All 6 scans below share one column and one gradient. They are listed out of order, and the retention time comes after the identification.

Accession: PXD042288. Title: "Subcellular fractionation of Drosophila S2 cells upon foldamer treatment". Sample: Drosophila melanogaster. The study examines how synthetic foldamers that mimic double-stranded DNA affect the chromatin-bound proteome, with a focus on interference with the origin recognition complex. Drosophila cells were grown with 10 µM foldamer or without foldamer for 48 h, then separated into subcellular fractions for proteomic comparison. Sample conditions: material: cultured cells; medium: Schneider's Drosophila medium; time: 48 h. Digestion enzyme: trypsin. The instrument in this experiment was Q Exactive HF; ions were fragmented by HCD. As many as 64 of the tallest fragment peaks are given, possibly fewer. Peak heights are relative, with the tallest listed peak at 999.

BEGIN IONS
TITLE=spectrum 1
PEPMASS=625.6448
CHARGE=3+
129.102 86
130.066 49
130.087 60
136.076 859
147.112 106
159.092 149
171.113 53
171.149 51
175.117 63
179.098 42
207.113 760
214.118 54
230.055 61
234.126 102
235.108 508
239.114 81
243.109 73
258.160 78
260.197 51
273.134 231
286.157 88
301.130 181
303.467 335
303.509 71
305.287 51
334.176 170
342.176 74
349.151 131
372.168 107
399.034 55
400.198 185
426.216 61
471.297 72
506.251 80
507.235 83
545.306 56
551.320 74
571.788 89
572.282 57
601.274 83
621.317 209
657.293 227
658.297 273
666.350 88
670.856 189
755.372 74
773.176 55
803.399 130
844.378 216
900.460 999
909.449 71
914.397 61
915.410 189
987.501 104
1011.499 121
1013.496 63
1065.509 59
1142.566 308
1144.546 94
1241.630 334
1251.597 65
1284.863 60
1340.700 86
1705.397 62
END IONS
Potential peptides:
1. YANWVVNQPHDQYLK (secure, 99%)
Explained peaks:
* 129.102 = y1-H2O
* 130.087 = y1-NH3
* 136.076 = immonium Y
* 147.112 = y1
* 159.092 = immonium W
* 207.113 = a2
* 214.118 = int VN
* 235.108 = b2
* 243.109 = int NQ
* 258.160 = int WV-CO
* 260.197 = y2
* 273.134 = int NW-CO
* 286.157 = int WV
* 301.130 = int NW
* 342.176 = int VNQ
* 349.151 = b3
* 372.168 = int ANW
* 400.198 = int NWV
* 506.251 = y8-NH3++
* 551.320 = y4
* 571.788 = y9++
* 621.317 = y10++
* 666.350 = y5
* 670.856 = y11++
* 755.372 = y12-NH3++
* 803.399 = y6
* 900.460 = y7
* 1011.499 = y8-NH3
* 1142.566 = y9
* 1241.630 = y10
* 1340.700 = y11
RT: 43.6 min

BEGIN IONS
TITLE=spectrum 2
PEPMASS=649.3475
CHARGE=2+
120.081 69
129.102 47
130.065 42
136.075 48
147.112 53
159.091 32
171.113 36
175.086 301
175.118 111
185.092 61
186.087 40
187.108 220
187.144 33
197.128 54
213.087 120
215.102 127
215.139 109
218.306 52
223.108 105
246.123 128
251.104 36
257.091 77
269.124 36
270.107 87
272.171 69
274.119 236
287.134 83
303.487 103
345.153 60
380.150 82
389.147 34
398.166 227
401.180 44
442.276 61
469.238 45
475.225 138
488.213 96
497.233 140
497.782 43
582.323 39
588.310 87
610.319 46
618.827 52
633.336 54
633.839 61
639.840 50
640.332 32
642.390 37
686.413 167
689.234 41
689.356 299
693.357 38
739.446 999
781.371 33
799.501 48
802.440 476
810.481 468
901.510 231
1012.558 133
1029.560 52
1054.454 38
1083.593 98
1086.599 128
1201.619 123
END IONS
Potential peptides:
1. DVAW[+15.9949]APSIGLPR (probable, 90%)
Explained peaks:
* 159.091 = immonium W
* 175.118 = y1
* 187.108 = a2
* 215.102 = b2
* 272.171 = y2
* 345.153 = int AW[+15.9949]A
* 442.276 = y4
* 488.213 = b4
* 642.390 = y6
* 739.446 = y7
* 810.481 = y8
* 1012.558 = y9
* 1083.593 = y10
RT: 54.1 min

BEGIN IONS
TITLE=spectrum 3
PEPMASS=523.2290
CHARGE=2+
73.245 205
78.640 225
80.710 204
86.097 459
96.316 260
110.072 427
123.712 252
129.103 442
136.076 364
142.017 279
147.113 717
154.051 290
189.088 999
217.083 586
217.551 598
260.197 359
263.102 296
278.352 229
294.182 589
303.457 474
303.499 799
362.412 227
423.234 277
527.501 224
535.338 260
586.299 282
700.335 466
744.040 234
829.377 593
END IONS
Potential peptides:
1. SEENYM[+31.9898]LK (probable, 90%)
Explained peaks:
* 86.097 = immonium L/I
* 129.103 = y1-H2O
* 136.076 = immonium Y
* 147.113 = y1
* 189.088 = a2
* 217.083 = b2
* 260.197 = y2
* 423.234 = y3
* 586.299 = y4
* 700.335 = y5
* 829.377 = y6
RT: 28.9 min

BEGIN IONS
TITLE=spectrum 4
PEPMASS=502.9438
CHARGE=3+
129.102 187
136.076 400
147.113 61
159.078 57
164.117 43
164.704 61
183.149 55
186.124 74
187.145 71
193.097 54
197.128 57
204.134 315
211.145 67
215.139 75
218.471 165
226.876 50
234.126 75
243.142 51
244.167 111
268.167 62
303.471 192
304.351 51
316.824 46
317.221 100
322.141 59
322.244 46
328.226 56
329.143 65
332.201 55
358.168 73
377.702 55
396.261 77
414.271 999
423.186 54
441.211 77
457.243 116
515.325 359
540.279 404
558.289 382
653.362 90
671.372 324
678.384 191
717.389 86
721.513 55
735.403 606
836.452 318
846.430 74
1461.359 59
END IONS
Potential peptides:
1. KNDVTLTGYTPLGK (secure, 99%)
Explained peaks:
* 129.102 = y1-H2O
* 136.076 = immonium Y
* 147.113 = y1
* 159.078 = int TG
* 183.149 = int PL-CO
* 186.124 = y2-H2O
* 187.145 = int TL-CO
* 197.128 = int TL-H2O
* 204.134 = y2
* 211.145 = int PL
* 215.139 = int TL
* 243.142 = b2
* 268.167 = int PLG
* 317.221 = y3
* 322.141 = int TGY
* 329.143 = int NDV
* 358.168 = b3
* 377.702 = b7-H2O++
* 396.261 = y4-H2O
* 414.271 = y4
* 423.186 = int TGYT
* 457.243 = b4
* 515.325 = y5
* 540.279 = b5-H2O
* 558.289 = b5
* 653.362 = b6-H2O
* 671.372 = b6
* 678.384 = y6
* 717.389 = y7-H2O
* 735.403 = y7
* 836.452 = y8
RT: 41.1 min

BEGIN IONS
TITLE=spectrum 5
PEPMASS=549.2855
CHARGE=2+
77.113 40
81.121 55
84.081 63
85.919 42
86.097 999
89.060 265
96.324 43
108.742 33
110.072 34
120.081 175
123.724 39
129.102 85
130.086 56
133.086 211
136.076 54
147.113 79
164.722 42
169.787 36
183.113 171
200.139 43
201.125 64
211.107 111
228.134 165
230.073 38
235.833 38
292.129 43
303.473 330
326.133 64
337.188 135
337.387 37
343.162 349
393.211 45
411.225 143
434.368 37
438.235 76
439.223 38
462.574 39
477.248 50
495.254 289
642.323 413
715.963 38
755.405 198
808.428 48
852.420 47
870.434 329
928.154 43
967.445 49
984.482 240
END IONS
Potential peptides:
1. LNDLFGTW[+3.9949]K (probable, 90%)
Explained peaks:
* 84.081 = immonium K-NH3
* 86.097 = immonium L/I
* 120.081 = immonium F
* 129.102 = y1-H2O
* 130.086 = y1-NH3
* 147.113 = y1
* 200.139 = a2
* 211.107 = b2-NH3
* 228.134 = b2
* 292.129 = int TW[+3.9949]
* 326.133 = b3-NH3
* 337.188 = y2
* 343.162 = b3
* 438.235 = y3
* 439.223 = b4-NH3
* 477.248 = y4-H2O
* 495.254 = y4
* 642.323 = y5
* 755.405 = y6
* 852.420 = y7-H2O
* 870.434 = y7
* 967.445 = y8-NH3
* 984.482 = y8
RT: 51.4 min

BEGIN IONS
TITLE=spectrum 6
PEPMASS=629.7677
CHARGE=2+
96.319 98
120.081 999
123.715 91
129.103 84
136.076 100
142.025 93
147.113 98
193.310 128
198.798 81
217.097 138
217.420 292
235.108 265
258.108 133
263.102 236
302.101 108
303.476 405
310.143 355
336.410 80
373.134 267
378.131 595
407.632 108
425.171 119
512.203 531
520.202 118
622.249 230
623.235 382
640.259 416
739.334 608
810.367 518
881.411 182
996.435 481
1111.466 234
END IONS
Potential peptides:
1. FDDAAVQSDM[+31.9898]K (probable, 90%)
Explained peaks:
* 120.081 = immonium F
* 129.103 = y1-H2O
* 147.113 = y1
* 235.108 = a2
* 258.108 = int DAA
* 263.102 = b2
* 302.101 = int DDA
* 310.143 = y2
* 373.134 = int DDAA
* 378.131 = b3
* 425.171 = y3
* 512.203 = y4
* 520.202 = b5
* 622.249 = y5-H2O
* 623.235 = y5-NH3
* 640.259 = y5
* 739.334 = y6
* 810.367 = y7
* 881.411 = y8
* 996.435 = y9
* 1111.466 = y10
RT: 30.5 min